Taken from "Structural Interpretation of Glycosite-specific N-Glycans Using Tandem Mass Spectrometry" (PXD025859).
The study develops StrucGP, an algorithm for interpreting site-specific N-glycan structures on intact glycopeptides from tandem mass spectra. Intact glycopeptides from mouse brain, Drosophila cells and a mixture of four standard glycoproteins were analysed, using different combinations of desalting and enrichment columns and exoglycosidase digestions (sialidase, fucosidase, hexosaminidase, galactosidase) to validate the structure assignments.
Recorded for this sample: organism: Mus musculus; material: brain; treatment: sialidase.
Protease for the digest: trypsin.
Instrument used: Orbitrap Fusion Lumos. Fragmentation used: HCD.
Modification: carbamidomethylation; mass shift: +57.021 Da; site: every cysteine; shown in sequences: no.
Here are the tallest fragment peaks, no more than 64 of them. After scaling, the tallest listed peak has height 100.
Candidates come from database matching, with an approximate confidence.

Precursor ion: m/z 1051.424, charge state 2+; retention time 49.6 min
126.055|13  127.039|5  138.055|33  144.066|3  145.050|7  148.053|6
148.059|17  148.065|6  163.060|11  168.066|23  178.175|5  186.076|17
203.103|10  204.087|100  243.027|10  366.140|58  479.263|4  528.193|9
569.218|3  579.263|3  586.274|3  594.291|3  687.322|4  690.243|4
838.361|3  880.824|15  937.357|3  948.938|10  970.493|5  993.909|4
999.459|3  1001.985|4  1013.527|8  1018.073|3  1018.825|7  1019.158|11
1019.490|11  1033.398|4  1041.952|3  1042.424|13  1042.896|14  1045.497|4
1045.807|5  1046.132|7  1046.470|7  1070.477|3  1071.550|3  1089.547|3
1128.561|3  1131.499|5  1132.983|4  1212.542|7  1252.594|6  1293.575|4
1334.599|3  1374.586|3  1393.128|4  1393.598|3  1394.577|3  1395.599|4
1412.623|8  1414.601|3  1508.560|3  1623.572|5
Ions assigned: y12 at 1508.560, y13 +D at 1623.572, y14^2 +H at 880.824, y16^2 +LI at 993.909, b4 at 479.263, b5 +D at 594.291, b7 +Q[+0.9840]D at 838.361, prec-H2O^2 at 1042.424
Best match: DLIHDQ[+0.9840]DEEEEEEEGQ[+0.9840]R (75%)